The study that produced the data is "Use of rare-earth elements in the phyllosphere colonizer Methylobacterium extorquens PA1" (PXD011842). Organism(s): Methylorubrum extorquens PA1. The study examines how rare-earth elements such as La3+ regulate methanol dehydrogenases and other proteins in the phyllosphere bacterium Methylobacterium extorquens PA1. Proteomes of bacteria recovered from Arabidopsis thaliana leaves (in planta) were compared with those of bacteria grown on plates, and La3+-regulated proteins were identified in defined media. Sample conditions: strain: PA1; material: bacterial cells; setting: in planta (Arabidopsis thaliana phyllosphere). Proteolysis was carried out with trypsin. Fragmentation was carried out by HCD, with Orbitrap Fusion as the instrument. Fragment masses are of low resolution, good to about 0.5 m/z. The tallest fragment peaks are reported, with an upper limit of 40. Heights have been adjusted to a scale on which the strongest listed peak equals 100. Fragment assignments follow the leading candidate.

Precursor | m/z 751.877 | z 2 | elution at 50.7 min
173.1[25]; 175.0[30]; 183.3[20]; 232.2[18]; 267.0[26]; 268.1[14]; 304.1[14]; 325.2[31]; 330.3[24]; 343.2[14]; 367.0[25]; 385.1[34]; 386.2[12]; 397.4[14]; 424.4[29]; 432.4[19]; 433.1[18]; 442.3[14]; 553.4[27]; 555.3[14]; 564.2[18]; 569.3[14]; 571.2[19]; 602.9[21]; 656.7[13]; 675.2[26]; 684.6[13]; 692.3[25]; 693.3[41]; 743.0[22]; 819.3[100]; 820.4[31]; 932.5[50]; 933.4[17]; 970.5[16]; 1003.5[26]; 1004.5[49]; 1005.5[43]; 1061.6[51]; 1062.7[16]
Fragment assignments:
819.3	y8
1061.6	y10
932.5	y9
325.2	b4-H2O
820.4	y8 isotope
175.0	y1
424.4	b5-H2O
553.4	b6-H2O
743.0	p-H2O^2
432.4	y4
571.2	b6
232.2	y2
933.4	y9 isotope
1062.7	y10 isotope
343.2	b4
442.3	b5
684.6	b7
ID: AGLTVEIGNTDAEGR (0.99)
PTMs: none | Formula: C61H103N19O25 | Calculated monoisotopic mass: 1501.7372 Da | Explained intensity: 49% | Bond coverage: 7 of 14 | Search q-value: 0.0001 | Protein match: Leucine aminopeptidase (TK0001_2792, A0A2N9APW5) | Residues: 306-320 | Organism: Methylorubrum extorquens | Neutral mass: 1501.739 Da